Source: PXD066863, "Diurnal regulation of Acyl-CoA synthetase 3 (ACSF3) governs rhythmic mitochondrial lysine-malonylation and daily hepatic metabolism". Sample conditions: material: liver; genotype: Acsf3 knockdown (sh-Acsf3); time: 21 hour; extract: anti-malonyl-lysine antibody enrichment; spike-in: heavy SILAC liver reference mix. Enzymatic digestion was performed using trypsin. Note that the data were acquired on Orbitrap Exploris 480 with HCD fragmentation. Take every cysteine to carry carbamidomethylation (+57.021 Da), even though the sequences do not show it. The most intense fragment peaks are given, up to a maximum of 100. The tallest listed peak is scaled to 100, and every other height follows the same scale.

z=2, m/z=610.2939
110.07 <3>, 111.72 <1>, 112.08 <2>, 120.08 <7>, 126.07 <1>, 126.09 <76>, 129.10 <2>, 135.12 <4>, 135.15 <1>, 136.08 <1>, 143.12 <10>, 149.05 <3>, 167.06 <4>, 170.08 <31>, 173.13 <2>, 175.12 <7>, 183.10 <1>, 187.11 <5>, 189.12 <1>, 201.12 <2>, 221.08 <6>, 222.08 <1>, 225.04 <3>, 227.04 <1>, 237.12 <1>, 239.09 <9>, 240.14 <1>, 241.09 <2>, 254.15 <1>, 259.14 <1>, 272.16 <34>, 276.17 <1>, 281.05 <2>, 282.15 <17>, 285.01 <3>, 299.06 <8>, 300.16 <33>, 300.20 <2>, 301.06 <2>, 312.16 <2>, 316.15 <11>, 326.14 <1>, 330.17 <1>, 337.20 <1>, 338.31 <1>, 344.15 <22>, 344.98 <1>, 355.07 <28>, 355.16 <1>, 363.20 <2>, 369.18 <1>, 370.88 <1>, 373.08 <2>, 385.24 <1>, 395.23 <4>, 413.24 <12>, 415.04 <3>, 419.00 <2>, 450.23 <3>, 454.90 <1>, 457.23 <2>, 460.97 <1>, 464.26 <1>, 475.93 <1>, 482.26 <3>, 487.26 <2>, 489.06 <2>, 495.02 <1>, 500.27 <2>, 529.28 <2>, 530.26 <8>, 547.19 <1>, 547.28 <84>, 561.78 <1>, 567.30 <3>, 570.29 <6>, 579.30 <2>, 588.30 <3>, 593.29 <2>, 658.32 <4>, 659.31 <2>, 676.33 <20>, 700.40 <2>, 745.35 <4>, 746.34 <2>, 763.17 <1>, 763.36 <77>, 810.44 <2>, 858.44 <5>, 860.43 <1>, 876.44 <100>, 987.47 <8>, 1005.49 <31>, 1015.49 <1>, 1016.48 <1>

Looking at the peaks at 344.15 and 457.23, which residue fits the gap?
The difference is 113.08, which corresponds to leucine or isoleucine (L/I), residue mass 113.08.

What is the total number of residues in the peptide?
10 residues in total.

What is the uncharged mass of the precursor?
1218.573 Da, from (m/z − 1.00728) × 2.

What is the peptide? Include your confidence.
K[Malonyl]ELSEPSSTR, 99%

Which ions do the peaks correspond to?
* 173.13 = internal-LS-CO
* 175.12 = y1
* 187.11 = a1
* 201.12 = internal-LS
* 259.14 = y2-NH3
* 276.17 = y2
* 312.16 = internal-ELS-H2O
* 316.15 = a2
* 326.14 = b2-H2O
* 330.17 = internal-ELS
* 344.15 = b2
* 363.20 = y3
* 450.23 = y4
* 457.23 = b3
* 529.28 = y5-H2O
* 530.26 = y5-NH3
* 547.28 = y5
* 658.32 = y6-H2O
* 676.33 = y6
* 745.35 = y7-H2O
* 763.36 = y7
* 858.44 = y8-H2O
* 876.44 = y8
* 987.47 = y9-H2O
* 1005.49 = y9

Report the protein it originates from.
Carbamoyl-phosphate synthase [ammonia], mitochondrial (Cps1, Q8C196), residues 841 to 850.